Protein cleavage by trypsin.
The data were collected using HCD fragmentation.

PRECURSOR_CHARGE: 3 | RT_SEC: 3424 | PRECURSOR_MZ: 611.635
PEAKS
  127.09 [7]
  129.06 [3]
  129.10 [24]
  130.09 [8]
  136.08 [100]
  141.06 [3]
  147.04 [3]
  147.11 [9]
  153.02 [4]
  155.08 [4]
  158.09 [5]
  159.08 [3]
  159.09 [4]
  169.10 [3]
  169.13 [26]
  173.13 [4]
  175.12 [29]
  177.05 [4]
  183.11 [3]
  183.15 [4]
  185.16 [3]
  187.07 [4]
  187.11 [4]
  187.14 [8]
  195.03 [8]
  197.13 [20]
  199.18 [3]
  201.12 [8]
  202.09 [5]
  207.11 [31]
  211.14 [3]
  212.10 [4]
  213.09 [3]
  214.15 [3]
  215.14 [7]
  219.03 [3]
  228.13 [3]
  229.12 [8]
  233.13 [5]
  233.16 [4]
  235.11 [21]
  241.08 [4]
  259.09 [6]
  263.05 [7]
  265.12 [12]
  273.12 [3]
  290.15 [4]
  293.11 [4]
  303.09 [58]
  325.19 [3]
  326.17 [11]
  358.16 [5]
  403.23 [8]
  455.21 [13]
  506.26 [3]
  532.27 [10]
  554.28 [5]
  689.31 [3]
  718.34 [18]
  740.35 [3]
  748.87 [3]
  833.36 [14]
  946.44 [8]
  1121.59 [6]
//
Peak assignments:
175.12 y1
290.15 y2
403.23 y3
532.27 y4
718.34 y6
833.36 y7
946.44 y8
235.11 b2
158.09 y1-NH3
273.12 y2-NH3
207.11 a2
159.08 internal GE-CO
169.13 internal VP-CO
187.07 internal GE
197.13 internal VP
201.12 internal VE-CO
229.12 internal VE
241.08 internal EE-H2O
259.09 internal EE
326.17 internal PVE
358.16 internal VEE
455.21 internal PVEE
136.08 Imm-Y
Best hit: AYVPVEEVLDGEEIDR
Estimated confidence: near certain
Formula: C80H125N19O30; Share of listed intensity explained: 58%; Backbone bonds with an ion: 8 of 15; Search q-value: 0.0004; Observed mass: 1831.883 Da; Residues the ladder does not order: A1-Y2, V3-V8, G11-E12